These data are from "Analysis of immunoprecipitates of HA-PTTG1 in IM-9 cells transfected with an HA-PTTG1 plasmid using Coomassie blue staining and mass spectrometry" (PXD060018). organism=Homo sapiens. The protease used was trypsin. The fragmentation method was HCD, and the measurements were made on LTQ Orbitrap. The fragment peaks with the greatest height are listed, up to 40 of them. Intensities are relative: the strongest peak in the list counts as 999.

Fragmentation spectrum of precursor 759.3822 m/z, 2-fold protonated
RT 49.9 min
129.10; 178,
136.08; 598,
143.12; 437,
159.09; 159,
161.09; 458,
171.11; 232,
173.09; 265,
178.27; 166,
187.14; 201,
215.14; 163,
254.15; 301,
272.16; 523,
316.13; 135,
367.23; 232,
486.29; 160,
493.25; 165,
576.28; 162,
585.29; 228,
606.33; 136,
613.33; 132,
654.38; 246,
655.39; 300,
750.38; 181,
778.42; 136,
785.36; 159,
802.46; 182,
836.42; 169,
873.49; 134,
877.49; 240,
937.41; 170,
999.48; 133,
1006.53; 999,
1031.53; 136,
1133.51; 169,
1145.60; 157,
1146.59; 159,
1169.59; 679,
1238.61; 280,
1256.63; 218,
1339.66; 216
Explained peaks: immonium Y 136.08, a2 143.12, y2 161.09, b2 171.11, internal-TA 173.09, internal-IT-CO 187.14, internal-IT 215.14, b3-H2O 254.15, b3 272.16, b4-H2O 367.23, b11-H2O^2+ 576.28, b11^2+ 585.29, parent-H2O^2+ 750.38, b8 778.42, b9 877.49, b10 1006.53, y11 1133.51, b11 1169.59, b12-H2O 1238.61, b12 1256.63, b13-H2O 1339.66
Match: GITINAAHVEYSTAA
Match confidence: 99%
Mods: none
Theoretical neutral mass: 1516.7522 Da
Mass error: -1.5 ppm
Share of listed intensity explained: 69%
Backbone bonds with an ion: 9 of 14
Specificity: one end was not made by the enzyme
Order not shown by the fragments: G1-I2, N5-H8